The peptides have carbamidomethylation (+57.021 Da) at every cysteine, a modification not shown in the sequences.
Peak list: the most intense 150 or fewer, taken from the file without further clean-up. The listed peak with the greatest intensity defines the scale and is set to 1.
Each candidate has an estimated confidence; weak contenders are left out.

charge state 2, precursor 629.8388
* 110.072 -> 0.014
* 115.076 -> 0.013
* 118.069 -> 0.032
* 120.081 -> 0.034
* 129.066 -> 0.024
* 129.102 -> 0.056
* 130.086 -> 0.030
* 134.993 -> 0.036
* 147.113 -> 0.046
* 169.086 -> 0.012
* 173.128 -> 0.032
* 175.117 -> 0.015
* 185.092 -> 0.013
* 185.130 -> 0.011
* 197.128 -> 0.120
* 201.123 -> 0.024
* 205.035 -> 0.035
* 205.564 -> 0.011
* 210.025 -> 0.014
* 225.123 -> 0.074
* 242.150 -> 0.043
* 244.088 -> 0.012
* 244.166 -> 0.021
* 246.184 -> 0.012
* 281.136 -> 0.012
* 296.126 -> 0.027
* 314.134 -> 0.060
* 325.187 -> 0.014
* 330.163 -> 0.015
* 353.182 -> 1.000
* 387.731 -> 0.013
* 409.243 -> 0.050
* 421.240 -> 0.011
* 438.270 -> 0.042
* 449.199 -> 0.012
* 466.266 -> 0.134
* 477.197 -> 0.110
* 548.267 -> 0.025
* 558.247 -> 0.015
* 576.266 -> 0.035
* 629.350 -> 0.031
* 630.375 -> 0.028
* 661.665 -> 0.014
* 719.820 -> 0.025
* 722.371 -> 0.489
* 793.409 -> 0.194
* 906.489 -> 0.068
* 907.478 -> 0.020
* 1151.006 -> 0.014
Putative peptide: [Gln->pyro-Glu]-QIQLAPSEYVK (99%)
Mods: cyclisation to pyroglutamate on the N-terminus
Elemental formula: C58H91N13O18
Matched intensity: 82%
Backbone bonds with an ion: 7 of 10
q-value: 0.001
Observed mass: 1257.663 Da
Order taken from the database: Q1-I2, P6-E8
Fragment annotation: 129.10 (y1-H2O) | 130.09 (y1-NH3) | 147.11 (y1) | 185.09 (PS internal) | 185.13 (LA internal) | 197.13 (a2) | 225.12 (b2) | 242.15 (IQ internal) | 246.18 (y2) | 296.13 (PSE-H2O internal) | 314.13 (PSE internal) | 325.19 (a3) | 353.18 (b3) | 409.24 (y3) | 438.27 (a4) | 466.27 (b4) | 477.20 (PSEY internal) | 576.27 (PSEYV internal) | 722.37 (y6) | 793.41 (y7) | 906.49 (y8)

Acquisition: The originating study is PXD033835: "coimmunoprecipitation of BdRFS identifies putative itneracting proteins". Taxon: Brachypodium distachyon. Conditions of this sample: material: leaf; health: healthy; extract: co-immunoprecipitation eluate, in-gel trypsin digest. The digest was prepared with trypsin. Recorded on Q Exactive HF. These are deconvoluted peaks, so an ion of higher charge, the precursor included, can appear at its 1+ m/z.